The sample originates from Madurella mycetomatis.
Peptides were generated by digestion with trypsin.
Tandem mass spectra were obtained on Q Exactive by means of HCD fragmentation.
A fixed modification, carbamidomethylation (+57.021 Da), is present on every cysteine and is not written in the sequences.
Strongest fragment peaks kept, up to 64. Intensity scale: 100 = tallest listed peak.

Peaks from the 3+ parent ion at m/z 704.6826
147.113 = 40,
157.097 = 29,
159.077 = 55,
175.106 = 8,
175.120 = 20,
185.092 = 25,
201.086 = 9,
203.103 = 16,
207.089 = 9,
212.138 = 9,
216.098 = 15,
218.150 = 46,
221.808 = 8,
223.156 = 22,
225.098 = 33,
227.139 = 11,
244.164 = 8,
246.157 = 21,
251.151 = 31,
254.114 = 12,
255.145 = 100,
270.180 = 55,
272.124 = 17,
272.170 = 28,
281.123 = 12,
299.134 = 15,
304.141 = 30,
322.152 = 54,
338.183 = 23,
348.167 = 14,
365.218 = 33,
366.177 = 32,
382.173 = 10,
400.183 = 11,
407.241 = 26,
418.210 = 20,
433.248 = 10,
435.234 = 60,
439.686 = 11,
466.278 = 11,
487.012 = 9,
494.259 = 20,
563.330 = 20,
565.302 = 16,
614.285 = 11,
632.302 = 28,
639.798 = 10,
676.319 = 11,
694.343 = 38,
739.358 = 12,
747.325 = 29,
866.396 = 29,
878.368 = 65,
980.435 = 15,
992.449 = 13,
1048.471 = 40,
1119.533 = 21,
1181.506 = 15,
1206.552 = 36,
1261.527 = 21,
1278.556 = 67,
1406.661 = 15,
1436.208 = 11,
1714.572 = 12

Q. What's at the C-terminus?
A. Lysine, written K.

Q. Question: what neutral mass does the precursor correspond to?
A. (m/z − 1.00728) × 3 = 2111.026 Da.

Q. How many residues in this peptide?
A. Peptide length = 20 residues.

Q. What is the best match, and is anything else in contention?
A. SALPSHLKPSNNGDEAEFAK (99%)

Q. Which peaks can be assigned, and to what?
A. 147.113 = y1+; 159.077 = b2+; 218.150 = y2+; 244.164 = a3+; 281.123 = int(PSN-H2O); 299.134 = int(PSN); 304.141 = int(PSH-H2O); 322.152 = int(PSH); 338.183 = int(SHL); 365.218 = y3+; 435.234 = int(LPSH); 466.278 = b9++; 494.259 = y4+; 563.330 = int(PSHLK); 565.302 = y5+; 676.319 = y6-H2O+; 694.343 = y6+; 866.396 = y8+; 980.435 = y9+; 1181.506 = y11+; 1261.527 = y12-NH3+; 1278.556 = y12+; 1406.661 = y13+

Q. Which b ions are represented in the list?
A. b2 and b9.